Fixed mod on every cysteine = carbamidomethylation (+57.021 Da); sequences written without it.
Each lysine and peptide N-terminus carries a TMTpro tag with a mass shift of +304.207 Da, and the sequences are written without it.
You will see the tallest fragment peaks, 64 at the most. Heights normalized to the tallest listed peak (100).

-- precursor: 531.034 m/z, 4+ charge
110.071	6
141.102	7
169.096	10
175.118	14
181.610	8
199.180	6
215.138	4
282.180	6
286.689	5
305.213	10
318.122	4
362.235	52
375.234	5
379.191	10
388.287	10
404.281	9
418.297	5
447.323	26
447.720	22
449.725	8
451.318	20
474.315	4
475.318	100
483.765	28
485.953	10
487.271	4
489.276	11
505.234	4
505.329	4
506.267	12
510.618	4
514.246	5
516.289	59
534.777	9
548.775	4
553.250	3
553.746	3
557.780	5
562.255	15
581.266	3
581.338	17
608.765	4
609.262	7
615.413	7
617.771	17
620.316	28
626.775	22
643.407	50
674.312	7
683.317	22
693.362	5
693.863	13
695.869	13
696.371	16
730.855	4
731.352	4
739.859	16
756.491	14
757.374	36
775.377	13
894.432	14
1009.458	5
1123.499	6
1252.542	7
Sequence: GIPALIENDHHMNSIR
Certainty: 99%
Mods: only the fixed ones
Elemental formula: C85[13C]7H150N26[15N]2O27S
Bonds covered: 14 of 15
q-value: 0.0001
Protein match: Glycogen debranching enzyme (AGL, P35573)
Location: 270-285
Precursor neutral mass: 2120.107 Da
Residues whose order the peaks leave open: S14-I15
Explained peaks: 475.32 (b2) | 362.24 (b1) | 643.41 (b4) | 757.37 (y6) | 620.32 (y5) | 447.32 (a2) | 683.32 (y11(2+)) | 626.78 (y10(2+)) | 447.72 (y7(2+)) | 617.77 (y10-H2O(2+)) | 739.86 (y12(2+)) | 562.26 (y9(2+)) | 175.12 (y1) | 894.43 (y7) | 756.49 (b5) | 775.38 (y13(2+)) | 489.28 (y4) | 305.21 (cleaved tag) | 169.10 (internal PA) | 379.19 (y6(2+)) | 141.10 (internal PA-CO) | 615.41 (a4) | 674.31 (y11-H2O(2+)) | 1252.54 (y10) | 110.07 (Imm-H) | 1123.50 (y9) | 282.18 (internal IPA) | 375.23 (y3) | 1009.46 (y8) | 731.35 (y12-NH3(2+)) | 505.23 (y8(2+)) | 730.86 (y12-H2O(2+)) | 553.75 (y9-NH3(2+)) | 553.25 (y9-H2O(2+))

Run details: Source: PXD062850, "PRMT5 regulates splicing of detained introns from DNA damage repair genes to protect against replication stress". Species sampled: Homo sapiens. Sample details: material: Merkel cell carcinoma cells. Digestion enzyme: trypsin. Instrument = Orbitrap Eclipse; fragmentation = HCD.